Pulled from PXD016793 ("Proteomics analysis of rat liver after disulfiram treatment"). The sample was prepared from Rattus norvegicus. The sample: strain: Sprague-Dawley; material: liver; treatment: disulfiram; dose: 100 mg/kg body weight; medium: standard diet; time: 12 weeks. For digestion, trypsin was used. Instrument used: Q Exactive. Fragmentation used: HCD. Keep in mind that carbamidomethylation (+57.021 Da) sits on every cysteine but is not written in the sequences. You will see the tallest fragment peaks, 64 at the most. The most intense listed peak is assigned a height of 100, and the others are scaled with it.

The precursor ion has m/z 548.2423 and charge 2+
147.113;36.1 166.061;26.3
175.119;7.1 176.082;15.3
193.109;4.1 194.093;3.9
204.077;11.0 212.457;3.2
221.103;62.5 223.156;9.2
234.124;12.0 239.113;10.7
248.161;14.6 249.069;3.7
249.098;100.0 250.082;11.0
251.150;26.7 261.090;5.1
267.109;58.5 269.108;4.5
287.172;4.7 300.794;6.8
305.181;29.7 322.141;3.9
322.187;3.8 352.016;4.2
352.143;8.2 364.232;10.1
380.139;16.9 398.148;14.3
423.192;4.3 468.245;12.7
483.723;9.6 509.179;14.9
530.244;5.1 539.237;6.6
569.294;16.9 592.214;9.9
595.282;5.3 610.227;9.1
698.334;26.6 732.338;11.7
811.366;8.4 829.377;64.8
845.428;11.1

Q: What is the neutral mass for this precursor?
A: Take the m/z, subtract 1.00728, multiply what remains by 2, and you get 1094.470 Da.

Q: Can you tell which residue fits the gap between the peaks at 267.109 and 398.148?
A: Subtraction gives 131.039, which matches the residue mass of methionine (M) (131.040).

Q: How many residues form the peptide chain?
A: 9 residues long.

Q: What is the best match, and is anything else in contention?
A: EHMETYGTK, probability 0.99

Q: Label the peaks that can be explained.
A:
y1+	147.113
a2+	239.113
y2+	248.161
b2-H2O+	249.098
internal ME	261.090
b2+	267.109
internal HM	269.108
y3-H2O+	287.172
y3+	305.181
internal TYG	322.141
b3-H2O+	380.139
b3+	398.148
y4+	468.245
y8++	483.723
b4-H2O+	509.179
prec-H2O++	539.237
y5+	569.294
b5-H2O+	610.227
y6+	698.334
y7-H2O+	811.366
y7+	829.377
Probable co-eluting peptide: IHLHGNNYK/2 at m/z 548.29, with b2+ 251.150, b3+ 364.232, y5+ 595.282, y6+ 732.338, y7+ 845.428